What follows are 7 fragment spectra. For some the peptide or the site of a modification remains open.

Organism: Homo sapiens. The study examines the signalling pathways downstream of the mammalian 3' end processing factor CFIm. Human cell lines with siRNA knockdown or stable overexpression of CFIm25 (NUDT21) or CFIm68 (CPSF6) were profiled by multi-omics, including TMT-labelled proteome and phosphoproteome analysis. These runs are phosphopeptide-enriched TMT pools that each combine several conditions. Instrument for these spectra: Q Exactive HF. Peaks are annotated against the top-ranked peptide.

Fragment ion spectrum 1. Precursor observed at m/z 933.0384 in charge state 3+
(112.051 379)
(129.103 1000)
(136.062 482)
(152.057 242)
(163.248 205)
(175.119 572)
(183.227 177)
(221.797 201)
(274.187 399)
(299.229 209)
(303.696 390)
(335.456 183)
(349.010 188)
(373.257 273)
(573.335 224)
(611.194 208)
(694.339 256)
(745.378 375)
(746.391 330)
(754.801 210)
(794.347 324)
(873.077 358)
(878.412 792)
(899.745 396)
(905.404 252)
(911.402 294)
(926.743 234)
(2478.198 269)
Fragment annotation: none
Leading candidate: no reliable match
Observed mass: 2796.093 Da

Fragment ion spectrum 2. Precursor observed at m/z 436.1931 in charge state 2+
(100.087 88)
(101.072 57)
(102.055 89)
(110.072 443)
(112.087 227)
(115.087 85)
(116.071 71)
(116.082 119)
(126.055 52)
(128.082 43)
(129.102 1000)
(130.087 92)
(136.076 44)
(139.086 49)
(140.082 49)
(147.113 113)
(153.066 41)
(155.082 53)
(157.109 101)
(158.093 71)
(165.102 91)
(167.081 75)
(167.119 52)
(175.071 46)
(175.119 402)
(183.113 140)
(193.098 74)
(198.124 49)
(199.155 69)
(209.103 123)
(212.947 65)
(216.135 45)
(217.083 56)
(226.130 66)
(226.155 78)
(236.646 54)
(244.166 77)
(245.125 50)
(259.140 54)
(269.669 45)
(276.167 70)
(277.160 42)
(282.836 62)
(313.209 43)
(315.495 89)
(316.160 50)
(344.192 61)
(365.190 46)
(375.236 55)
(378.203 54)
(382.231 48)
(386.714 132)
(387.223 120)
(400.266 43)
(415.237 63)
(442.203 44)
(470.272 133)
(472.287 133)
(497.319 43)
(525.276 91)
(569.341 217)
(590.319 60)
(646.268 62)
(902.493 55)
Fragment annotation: none
Leading candidate: no peptide assigned
Observed mass: 870.372 Da

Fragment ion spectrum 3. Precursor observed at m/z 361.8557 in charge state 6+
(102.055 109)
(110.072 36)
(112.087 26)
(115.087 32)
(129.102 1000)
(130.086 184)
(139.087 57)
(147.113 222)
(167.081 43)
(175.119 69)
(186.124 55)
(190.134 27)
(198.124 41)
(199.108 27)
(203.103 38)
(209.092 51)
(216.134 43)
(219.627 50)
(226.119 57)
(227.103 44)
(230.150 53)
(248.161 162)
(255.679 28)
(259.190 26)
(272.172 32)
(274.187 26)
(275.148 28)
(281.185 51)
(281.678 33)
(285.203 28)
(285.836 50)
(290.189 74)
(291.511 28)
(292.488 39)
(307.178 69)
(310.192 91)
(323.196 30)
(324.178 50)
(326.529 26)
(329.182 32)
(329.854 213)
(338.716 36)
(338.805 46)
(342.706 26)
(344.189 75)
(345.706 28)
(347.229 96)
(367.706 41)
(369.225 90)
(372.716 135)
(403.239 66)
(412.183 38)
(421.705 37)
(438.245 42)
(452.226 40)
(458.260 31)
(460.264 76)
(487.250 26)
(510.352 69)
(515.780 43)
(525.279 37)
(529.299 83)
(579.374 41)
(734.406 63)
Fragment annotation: none
Leading candidate: no peptide assigned
Observed mass: 2165.091 Da

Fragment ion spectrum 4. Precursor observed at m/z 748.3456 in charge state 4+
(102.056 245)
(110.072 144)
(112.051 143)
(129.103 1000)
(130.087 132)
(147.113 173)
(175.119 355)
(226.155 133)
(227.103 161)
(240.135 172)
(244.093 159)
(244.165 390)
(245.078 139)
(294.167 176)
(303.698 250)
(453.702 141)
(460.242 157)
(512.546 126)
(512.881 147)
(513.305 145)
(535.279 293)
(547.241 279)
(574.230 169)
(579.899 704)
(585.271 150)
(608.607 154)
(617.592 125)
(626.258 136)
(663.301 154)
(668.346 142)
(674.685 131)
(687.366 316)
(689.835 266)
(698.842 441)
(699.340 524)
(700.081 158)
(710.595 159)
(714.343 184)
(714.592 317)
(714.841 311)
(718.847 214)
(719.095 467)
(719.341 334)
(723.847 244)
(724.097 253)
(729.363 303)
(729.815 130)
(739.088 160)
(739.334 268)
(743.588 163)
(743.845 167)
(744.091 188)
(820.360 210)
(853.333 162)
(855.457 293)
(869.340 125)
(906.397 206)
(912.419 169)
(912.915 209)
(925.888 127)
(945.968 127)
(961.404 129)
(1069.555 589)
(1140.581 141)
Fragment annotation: none
Leading candidate: none found
Observed mass: 2989.353 Da

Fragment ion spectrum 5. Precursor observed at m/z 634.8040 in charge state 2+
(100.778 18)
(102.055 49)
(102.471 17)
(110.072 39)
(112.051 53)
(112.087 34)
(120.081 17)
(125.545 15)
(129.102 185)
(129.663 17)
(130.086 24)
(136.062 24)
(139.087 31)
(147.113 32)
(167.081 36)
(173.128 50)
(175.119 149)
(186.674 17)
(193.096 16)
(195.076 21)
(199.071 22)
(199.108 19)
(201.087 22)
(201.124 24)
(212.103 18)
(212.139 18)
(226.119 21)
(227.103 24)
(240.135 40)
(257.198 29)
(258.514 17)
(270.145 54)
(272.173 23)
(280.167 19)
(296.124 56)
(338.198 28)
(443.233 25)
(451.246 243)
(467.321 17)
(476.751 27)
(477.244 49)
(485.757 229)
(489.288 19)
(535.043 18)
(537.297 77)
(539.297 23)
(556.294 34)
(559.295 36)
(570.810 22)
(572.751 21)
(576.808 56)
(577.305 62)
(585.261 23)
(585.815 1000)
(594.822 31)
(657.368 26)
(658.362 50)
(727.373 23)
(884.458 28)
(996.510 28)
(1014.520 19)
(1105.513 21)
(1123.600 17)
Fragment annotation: y1 +R at 175.119; y4 +ASR at 489.288; y6²⁺ +VS at 338.198; y8²⁺ +PE at 451.246; b2 +SI at 201.124; y5-NH3 at 559.295; y6-NH3 at 658.362; y8-NH3 at 884.458; y9-H3PO4²⁺ at 485.757; b3-H3PO4 at 270.145; b10-H3PO4 at 996.510; a2 at 173.128; p-H3PO4²⁺ at 585.815; int PE-CO at 199.108; int PE at 227.103; immonium E at 102.055; immonium R-NH3 at 112.087
Leading candidate: SIS(+79.97)PEVSASRR
Match confidence: 99%
Close rivals: none close
Modified residues: phosphorylation on S3
Theoretical neutral mass: 1267.5922 Da
Bonds covered: 5 of 10
Observed mass: 1267.593 Da

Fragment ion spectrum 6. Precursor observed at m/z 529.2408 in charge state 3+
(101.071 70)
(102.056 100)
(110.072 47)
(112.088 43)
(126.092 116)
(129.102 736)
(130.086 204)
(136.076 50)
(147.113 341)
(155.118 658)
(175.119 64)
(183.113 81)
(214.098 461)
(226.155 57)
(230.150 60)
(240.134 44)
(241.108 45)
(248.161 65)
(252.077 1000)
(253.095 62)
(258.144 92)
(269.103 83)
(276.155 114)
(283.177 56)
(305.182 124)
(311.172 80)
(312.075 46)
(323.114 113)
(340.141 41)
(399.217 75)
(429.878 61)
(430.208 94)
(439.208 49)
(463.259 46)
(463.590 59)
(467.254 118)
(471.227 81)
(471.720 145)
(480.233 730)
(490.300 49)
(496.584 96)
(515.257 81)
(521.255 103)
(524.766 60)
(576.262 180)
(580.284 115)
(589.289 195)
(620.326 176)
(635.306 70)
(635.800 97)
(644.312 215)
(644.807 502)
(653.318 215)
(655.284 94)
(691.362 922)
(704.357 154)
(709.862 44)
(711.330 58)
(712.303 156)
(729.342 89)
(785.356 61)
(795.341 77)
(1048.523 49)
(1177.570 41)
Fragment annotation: y1 +K at 147.113; y2 +E at 276.155; y5 +GNE at 576.262; y6 +K at 704.357; y8²⁺ +TK at 467.254; y9 +D at 1048.523; y9²⁺ at 524.766; y10 +E at 1177.570; y10²⁺ at 589.289; y11²⁺ +Q at 653.318; y12²⁺ +I at 709.862; y1-H2O at 129.102; y1-NH3 at 130.086; y2-H2O at 258.144; y10-H2O²⁺ at 580.284; y11-H2O²⁺ at 644.312; y11-NH3²⁺ at 644.807; b2-H3PO4 at 183.113; b3-H3PO4 at 311.172; a2 at 253.095; p-H3PO4³⁺ at 496.584; immonium Q at 101.071; immonium E at 102.056
Leading candidate: S(+79.97)IQEDTKKGNEEK
Match confidence: 99%
Close rivals: none close
Modified residues: phosphorylation on S1
Theoretical neutral mass: 1584.7032 Da
Bonds covered: 9 of 12
Observed mass: 1584.701 Da

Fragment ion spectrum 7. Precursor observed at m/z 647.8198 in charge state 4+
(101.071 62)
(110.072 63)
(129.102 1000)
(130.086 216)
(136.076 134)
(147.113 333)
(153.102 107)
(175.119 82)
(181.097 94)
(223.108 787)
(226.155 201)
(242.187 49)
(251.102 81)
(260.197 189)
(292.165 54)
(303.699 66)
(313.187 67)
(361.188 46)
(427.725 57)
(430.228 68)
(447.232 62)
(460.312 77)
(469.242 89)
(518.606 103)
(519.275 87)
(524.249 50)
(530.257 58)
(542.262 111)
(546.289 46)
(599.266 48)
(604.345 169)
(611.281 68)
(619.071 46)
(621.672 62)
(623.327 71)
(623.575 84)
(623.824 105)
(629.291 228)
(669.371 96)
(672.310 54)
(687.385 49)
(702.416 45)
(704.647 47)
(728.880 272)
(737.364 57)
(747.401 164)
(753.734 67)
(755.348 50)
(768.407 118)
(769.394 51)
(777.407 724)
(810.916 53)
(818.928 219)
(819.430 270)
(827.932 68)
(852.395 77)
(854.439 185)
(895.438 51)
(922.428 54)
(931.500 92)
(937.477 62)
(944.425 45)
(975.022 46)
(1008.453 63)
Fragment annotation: y1 +K at 147.113; y2 +L at 260.197; y4 +SL at 460.312; y6 +QN at 702.416; y12²⁺ at 728.880; y13²⁺ +P at 777.407; y13³⁺ at 518.606; y18³⁺ at 737.364; b2 +SY at 251.102; b4 +KY at 542.262; b5 +S at 629.291; b7 +PK at 854.439; b7²⁺ at 427.725; b16³⁺ at 672.310; y1-H2O at 129.102; y1-NH3 at 130.086; y2-H2O at 242.187; y13-H2O²⁺ at 768.407; y14-H3PO4²⁺ at 818.928; y16-H3PO4²⁺ at 931.500; y17-H3PO4²⁺ at 975.022; b3-H2O at 361.188; b3-H2O²⁺ at 181.097; b4-H2O at 524.249; b5-H2O at 611.281; b8-H3PO4 at 937.477; b8-H3PO4²⁺ at 469.242; a2 at 223.108; p-H3PO4⁴⁺ at 623.327; int PK at 226.155; int YK at 292.165; int SPK at 313.187; int PRWAED at 755.348; immonium Q at 101.071; immonium Y at 136.076; p-H3PO4⁴⁺ iso1 at 623.575; p-H3PO4⁴⁺ iso2 at 623.824; y14-H3PO4²⁺ iso1 at 819.430
Leading candidate: SYKYSPKT(+79.97)PPRWAEDQNSLLK
Match confidence: 95%
Close rivals: none close
Modified residues: phosphorylation on T8
Theoretical neutral mass: 2587.2472 Da
Bonds covered: 12 of 20
Observed mass: 2587.250 Da